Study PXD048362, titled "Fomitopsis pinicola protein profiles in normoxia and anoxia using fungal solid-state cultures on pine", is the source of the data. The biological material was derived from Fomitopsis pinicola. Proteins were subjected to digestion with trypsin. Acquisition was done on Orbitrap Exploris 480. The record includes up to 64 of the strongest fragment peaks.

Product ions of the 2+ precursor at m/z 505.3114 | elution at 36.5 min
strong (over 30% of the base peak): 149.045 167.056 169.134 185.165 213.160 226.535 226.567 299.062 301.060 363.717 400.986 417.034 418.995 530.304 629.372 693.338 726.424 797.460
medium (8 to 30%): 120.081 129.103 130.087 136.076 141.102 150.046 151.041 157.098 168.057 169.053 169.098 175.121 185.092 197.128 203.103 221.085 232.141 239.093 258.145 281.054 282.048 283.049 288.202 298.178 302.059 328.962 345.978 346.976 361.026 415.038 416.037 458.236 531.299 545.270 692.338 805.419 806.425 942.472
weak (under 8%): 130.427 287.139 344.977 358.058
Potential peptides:
1) VIAPVGANIR: almost certain
Modifications: none
Molecular formula: C45H80N14O12
Calculated mass: 1008.6080 Da
Explained intensity: 25%
Backbone bonds with an ion: 6 of 9
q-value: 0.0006
Source protein: AP-1 complex subunit gamma (FOMPIDRAFT_1023632, S8E7K4)
Residues: 799-808
Residues whose order the peaks leave open: V1-I2, G6-N8
Ion assignments: 175.121 [y(1)]; 288.202 [y(2)]; 530.304 [y(5)]; 629.372 [y(6)]; 726.424 [y(7)]; 363.717 [y(7)^2]; 797.460 [y(8)]; 213.160 [b(2)]; 185.165 [a(2)]
Probably co-isolated: TTIFSPEGR [z=2] - 203.103 [b(2)]; 232.141 [y(2)]; 458.236 [y(4)]; 545.270 [y(5)]; 692.338 [y(6)]; 805.419 [y(7)]